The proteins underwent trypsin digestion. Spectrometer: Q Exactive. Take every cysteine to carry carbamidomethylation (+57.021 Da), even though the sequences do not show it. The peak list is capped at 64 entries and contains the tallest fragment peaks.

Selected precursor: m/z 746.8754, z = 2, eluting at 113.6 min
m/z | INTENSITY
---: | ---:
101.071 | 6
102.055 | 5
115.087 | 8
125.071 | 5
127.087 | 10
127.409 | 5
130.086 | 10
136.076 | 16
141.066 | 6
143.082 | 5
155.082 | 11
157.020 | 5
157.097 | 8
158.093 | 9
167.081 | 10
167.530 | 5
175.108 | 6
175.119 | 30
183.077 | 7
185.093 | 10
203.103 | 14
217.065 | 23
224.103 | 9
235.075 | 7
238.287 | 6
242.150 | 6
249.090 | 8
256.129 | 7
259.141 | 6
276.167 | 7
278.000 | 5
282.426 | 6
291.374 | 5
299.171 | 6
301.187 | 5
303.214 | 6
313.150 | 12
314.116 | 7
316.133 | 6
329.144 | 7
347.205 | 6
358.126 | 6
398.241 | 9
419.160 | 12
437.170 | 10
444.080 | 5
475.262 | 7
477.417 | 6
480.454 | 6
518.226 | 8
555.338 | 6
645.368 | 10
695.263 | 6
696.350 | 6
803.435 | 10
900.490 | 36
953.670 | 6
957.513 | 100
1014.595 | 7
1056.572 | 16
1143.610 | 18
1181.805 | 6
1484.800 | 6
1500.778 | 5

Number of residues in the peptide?
A total of 15 residues.

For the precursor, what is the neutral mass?
The calculation (m/z − 1.00728) × 2 returns 1491.736 Da.

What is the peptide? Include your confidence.
  TTM(ox)SVGPGTGLQATR (confidence 99%)

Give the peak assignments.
{"175.119": "y1", "276.167": "y2", "347.205": "y3", "475.262": "y4", "645.368": "y6", "803.435": "y8", "900.490": "y9", "957.513": "y10", "1056.572": "y11", "1143.610": "y12", "696.350": "y14++", "203.103": "b2", "437.170": "b4", "158.093": "y1-NH3", "259.141": "y2-NH3", "185.093": "b2-H2O", "419.160": "b4-H2O", "518.226": "b5-H2O", "175.108": "a2", "127.087": "int GP-CO", "155.082": "int GP", "157.097": "int VG", "217.065": "int M(ox)S-H2O", "235.075": "int M(ox)S", "242.150": "int LQ", "249.090": "int TM(ox)", "256.129": "int PGT", "299.171": "int GLQ", "313.150": "int GPGT", "101.071": "immonium Q"}

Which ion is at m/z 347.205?
The ion at m/z 347.205 is y3, corresponding to the last 3 residues (ATR), charge 1+.

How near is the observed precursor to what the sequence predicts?
Against the calculated m/z of 746.8748, the error is +0.7 ppm.